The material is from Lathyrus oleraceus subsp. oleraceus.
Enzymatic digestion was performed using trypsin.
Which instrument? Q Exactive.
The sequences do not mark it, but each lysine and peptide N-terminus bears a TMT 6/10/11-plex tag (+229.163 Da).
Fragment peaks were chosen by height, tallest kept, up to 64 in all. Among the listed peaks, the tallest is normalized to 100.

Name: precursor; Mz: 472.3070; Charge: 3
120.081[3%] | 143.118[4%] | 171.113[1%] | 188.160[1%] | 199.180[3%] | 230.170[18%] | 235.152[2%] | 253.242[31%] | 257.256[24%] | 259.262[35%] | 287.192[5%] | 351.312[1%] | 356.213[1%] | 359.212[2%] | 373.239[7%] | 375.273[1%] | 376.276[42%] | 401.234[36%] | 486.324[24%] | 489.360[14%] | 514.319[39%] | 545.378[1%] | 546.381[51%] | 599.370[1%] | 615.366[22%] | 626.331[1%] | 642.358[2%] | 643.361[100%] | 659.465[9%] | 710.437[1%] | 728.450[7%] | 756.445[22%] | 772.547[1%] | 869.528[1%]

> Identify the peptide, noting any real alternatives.
GNLELLGLK
Estimated probability: 0.99
Not ruled out: -

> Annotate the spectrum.
y1 +K: 376.276
y2 +L: 489.360
y3 +G: 546.381
y4 +L: 659.465
y5 +L: 772.547
b1 +G: 287.192
b2 +N: 401.234
b3 +L: 514.319
b4 +E: 643.361
b5 +L: 756.445
b6 +L: 869.528
b4-NH3: 626.331
a2: 373.239
a3: 486.324
a4: 615.366
a5: 728.450
int LG-CO: 143.118
int LG: 171.113
whole tag: 230.170

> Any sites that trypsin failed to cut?
None were missed.

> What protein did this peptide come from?
Convicilin (CVCA, P13915, Pisum sativum), residues 435 to 443; it is shared, with other genes numbering 3.

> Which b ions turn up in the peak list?
b1, b2, b3, b4, b5 and b6.

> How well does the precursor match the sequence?
The theoretical value, m/z 472.3060, yields a relative error of +2.2 ppm.